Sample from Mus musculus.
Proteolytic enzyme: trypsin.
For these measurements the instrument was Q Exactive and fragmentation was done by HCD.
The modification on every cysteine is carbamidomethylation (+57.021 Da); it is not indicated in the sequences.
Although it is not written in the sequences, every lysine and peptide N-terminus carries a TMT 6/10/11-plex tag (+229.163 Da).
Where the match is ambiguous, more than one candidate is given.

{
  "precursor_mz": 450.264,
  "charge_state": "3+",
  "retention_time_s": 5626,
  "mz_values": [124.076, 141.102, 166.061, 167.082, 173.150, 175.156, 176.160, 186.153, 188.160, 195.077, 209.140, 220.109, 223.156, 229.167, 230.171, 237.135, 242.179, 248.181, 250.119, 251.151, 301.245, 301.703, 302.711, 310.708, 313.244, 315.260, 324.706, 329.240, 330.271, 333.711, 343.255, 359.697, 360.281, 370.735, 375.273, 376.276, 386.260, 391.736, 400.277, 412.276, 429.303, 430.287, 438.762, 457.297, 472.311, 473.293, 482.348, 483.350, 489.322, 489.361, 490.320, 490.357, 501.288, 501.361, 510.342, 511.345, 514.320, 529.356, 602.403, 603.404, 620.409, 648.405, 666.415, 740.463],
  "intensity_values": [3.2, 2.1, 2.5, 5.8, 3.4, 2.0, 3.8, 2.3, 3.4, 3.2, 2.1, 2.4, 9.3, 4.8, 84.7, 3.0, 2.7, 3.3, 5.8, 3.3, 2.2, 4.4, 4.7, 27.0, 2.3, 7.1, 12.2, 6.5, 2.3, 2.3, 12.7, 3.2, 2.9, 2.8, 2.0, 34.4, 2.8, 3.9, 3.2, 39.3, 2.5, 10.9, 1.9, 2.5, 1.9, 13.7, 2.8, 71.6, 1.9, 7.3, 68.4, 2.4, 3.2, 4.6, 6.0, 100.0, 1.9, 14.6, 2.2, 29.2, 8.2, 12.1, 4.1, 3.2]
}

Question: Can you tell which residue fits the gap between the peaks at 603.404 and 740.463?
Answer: The gap amounts to 137.059; the matching residue is histidine (H) at residue mass 137.059.

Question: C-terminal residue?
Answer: Lysine, i.e. K.

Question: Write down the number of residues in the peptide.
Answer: Length: 7 residues.

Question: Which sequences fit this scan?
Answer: LS(ph)VHINK (0.99)

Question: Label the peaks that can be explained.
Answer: 209.140 [internal VH-CO] | 223.156 [internal HI-CO] | 230.171 [cleaved tag] | 237.135 [internal VH] | 251.151 [internal HI] | 315.260 [a1] | 324.706 [b4-H3PO4++] | 343.255 [b1] | 370.735 [y4++] | 376.276 [y1] | 412.276 [b2-H3PO4] | 472.311 [y2-H2O] | 473.293 [y2-NH3] | 490.320 [y2] | 511.345 [b3-H3PO4] | 603.404 [y3] | 648.405 [b4-H3PO4] | 740.463 [y4]

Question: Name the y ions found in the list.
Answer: y1, y2, y3 and y4.

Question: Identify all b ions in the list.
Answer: b1.

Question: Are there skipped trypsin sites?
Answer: There are none.